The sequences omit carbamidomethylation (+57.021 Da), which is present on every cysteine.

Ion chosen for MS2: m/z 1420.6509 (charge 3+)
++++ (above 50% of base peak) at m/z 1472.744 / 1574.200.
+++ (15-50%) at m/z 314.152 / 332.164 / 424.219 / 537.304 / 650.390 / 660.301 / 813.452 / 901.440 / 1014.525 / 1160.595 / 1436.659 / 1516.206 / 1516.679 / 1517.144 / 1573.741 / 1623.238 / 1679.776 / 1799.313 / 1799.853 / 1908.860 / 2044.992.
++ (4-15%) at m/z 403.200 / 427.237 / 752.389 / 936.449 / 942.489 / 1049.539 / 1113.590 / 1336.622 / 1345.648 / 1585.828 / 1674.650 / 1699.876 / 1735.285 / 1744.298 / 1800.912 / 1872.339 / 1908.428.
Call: MLSLAEQQLVDCAQ[Deamidated]DFNNHGCQGGLPSQAFEYILYNK
Probability: 0.45
Next best: MLSLAEQQLVDCAQDFN[Deamidated]NHGCQGGLPSQAFEYILYNK 0.20; MLSLAEQQLVDCAQDFNN[Deamidated]HGCQGGLPSQAFEYILYNK 0.20; MLSLAEQQLVDCAQDFNNHGCQGGLPSQAFEYILYNK at M+1 0.10
From protein: Pro-cathepsin H (CTSH, P09668)
Position in protein: 161-197
Species: Homo sapiens
Peak identities, taking the likeliest candidate: b3-H2O at 314.152; b3 at 332.164; y3 at 424.219; b4-H2O at 427.237; y4 at 537.304; y5 at 650.390; int(PSQAFE) at 660.301; y6 at 813.452; b8 at 901.440; y7 at 942.489; b9 at 1014.525; b10 at 1113.590; y9 at 1160.595; y23^2 at 1336.622; y25^2 at 1436.659; y12 at 1472.744; y26^2 at 1516.679; y27^2 at 1574.200; y13 at 1585.828; y15 at 1699.876; y30-H2O^2 at 1735.285; y30^2 at 1744.298; y31-H2O^2 at 1799.313; y18 at 2044.992

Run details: The sample was prepared from Homo sapiens. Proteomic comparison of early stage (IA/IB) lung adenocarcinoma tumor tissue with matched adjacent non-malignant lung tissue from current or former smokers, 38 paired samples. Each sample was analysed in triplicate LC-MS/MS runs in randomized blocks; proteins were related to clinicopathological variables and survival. Experimental condition: material: lung tissue; clinical group: adjacent non-malignant lung tissue; method: nanoLC-MS/MS, Q Exactive Plus, data-dependent, label-free. Digestion was done with trypsin. The experiment used HCD for fragmentation.